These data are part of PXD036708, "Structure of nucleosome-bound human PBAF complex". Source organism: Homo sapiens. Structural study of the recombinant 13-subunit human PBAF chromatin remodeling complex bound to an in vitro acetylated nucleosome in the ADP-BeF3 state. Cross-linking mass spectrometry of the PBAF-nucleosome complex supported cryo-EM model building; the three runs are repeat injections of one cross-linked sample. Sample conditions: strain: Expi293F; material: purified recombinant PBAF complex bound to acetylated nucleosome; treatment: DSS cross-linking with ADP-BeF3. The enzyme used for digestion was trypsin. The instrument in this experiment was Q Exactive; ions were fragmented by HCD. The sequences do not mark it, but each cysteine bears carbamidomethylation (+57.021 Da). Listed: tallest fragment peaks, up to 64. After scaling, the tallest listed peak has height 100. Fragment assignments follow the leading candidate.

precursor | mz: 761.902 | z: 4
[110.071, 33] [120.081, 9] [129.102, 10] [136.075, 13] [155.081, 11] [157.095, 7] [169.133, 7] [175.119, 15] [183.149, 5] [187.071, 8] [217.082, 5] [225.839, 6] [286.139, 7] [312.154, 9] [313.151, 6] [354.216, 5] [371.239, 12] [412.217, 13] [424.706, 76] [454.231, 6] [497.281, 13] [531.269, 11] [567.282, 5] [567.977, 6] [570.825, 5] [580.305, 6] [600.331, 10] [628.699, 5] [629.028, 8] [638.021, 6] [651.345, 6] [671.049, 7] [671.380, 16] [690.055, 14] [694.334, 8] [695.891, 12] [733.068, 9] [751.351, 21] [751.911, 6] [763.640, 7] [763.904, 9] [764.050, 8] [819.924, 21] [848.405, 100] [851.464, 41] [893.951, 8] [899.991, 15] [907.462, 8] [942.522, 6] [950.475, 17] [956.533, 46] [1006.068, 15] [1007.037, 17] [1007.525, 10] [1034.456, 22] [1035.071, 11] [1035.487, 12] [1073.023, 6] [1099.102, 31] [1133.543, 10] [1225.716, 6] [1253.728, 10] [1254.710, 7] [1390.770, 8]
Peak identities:
| m/z | ion |
|---|---|
| 175.12 | y1 |
| 371.24 | y3 |
| 531.27 | y4 |
| 694.33 | y5 |
| 751.35 | y6 |
| 848.41 | y7 |
| 424.71 | y7 2+ |
| 1034.46 | y9 |
| 1133.54 | y10 |
| 497.28 | b4 |
| 570.83 | b11 2+ |
| 1253.73 | b12 |
| 1390.77 | b13 |
| 695.89 | b13 2+ |
| 851.46 | b16 2+ |
| 567.98 | b16 3+ |
| 899.99 | b17 2+ |
| 600.33 | b17 3+ |
| 956.53 | b18 2+ |
| 638.02 | b18 3+ |
| 1006.07 | b19 2+ |
| 671.05 | b19 3+ |
| 690.06 | b20 3+ |
| 1099.10 | b21 2+ |
| 733.07 | b21 3+ |
| 354.22 | y3-NH3 |
| 1225.72 | a12 |
| 129.10 | int. VG-CO |
| 155.08 | int. PG |
| 157.10 | int. VG |
| 187.07 | int. GE |
| 286.14 | int. VGE |
| 312.15 | int. PVD |
| 110.07 | H immonium |
| 136.08 | Y immonium |
| 671.38 | b19 3+ M+1 |
Likeliest peptide: RKPDGTTTLGLLHPVDPIVGEPGYCPVR
ID confidence: confident, 99%
Formula: C135H218N38O40S
Calculated monoisotopic mass: 3043.5913 Da
Share of listed intensity explained: 73%
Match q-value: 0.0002
Source protein: Bromodomain-containing protein 7 (BRD7, Q9NPI1)
Protein's organism: Homo sapiens
Order taken from the database: R1-D4, G5-L11, P14-D16, P26-V27